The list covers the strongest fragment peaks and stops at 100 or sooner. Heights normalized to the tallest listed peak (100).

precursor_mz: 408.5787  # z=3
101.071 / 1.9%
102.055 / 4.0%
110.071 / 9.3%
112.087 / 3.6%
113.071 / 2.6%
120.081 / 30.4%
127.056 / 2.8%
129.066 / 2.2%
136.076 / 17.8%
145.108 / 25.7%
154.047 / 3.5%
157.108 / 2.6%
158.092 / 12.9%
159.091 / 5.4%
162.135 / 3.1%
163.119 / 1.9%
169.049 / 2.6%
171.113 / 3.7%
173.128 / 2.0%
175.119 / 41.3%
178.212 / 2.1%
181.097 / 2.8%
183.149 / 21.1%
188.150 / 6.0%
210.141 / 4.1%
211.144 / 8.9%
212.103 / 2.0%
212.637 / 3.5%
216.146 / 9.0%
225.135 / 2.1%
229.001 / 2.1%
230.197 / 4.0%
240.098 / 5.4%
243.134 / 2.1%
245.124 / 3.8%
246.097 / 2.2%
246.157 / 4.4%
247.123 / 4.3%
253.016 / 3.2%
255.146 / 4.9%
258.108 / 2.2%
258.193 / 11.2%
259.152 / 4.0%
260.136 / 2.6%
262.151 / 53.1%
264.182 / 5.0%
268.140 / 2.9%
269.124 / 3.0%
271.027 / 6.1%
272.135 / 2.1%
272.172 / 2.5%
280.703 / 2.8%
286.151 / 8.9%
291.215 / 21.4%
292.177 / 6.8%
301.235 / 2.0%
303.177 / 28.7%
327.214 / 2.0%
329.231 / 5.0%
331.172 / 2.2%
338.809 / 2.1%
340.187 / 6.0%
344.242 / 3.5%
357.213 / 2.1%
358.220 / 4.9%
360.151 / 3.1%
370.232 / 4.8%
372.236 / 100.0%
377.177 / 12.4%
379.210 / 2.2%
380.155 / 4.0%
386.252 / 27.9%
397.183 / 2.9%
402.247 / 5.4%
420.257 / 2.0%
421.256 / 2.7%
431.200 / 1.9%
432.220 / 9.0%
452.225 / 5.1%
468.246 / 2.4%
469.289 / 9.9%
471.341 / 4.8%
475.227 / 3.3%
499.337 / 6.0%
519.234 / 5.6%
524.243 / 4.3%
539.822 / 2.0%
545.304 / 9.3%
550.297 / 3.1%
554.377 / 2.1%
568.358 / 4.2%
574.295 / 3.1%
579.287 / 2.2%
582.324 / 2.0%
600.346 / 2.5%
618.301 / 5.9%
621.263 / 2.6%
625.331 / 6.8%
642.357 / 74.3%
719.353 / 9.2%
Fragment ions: 175.119 [y1], 303.177 [y2], 432.220 [y3], 545.304 [y4], 642.357 [y5], 258.193 [b1], 372.236 [b2], 469.289 [b3], 157.108 [y1-18], 158.092 [y1-17], 286.151 [y2-17], 625.331 [y5-17], 230.197 [a1], 344.242 [a2], 340.187 [internal PIE], 468.246 [internal PIEQ], 101.071 [Q immonium], 102.055 [E immonium], 112.087 [R-17 immonium], 145.108 [intact tag]
Call: [+144.1021]-INPLPIEQR
Confidence in the match: near certain, 99%
Error: -1.0 ppm
Backbone bonds with an ion: 8 of 8
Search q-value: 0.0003
Measured neutral mass: 1222.714 Da

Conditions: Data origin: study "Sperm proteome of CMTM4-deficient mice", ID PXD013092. Sample organism: Mus musculus. Digestion: trypsin. The instrument in this experiment was Q Exactive.